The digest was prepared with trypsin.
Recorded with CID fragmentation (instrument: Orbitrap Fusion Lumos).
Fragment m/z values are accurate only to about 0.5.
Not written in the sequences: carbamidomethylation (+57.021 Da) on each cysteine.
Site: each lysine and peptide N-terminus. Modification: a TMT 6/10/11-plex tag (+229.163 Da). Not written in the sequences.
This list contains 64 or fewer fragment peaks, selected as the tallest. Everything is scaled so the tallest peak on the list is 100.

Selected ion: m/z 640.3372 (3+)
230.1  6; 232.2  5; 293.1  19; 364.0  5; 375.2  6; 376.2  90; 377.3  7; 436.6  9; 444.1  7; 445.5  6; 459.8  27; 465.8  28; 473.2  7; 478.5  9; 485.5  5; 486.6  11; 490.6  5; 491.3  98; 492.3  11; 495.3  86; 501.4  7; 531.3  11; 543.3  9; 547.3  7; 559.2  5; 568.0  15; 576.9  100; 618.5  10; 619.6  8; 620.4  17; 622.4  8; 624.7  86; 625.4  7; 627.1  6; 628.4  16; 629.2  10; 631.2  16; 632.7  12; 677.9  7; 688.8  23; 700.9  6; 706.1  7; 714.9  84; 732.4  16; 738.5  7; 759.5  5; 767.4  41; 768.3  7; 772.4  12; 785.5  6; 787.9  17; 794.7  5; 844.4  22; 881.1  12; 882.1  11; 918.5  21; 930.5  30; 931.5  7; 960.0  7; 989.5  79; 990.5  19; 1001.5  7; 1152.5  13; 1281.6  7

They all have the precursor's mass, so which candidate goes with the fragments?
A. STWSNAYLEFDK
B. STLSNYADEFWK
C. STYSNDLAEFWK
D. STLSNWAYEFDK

Candidate D, STLSNWAYEFDK. Match counts for b and y ions: 5 for A, 4 for B, 1 for C and 14 for D.

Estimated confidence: 0.99
Fragment assignments:
m/z 376.2: y1
m/z 377.3: y1 isotope
m/z 459.8: b6 2+
m/z 465.8: y5 2+
m/z 473.2: y2-H2O
m/z 491.3: y2
m/z 492.3: y2 isotope
m/z 495.3: b7 2+
m/z 501.4: y6 2+
m/z 531.3: b3
m/z 568.0: b8-H2O 2+
m/z 576.9: b8 2+
m/z 618.5: b4
m/z 620.4: y3-H2O
m/z 714.9: b10 2+
m/z 732.4: b5
m/z 767.4: y4
m/z 768.3: y4 isotope
m/z 772.4: b11 2+
m/z 918.5: b6
m/z 930.5: y5
m/z 931.5: y5 isotope
m/z 989.5: b7
m/z 990.5: b7 isotope
m/z 1001.5: y6
m/z 1152.5: b8
m/z 1281.6: b9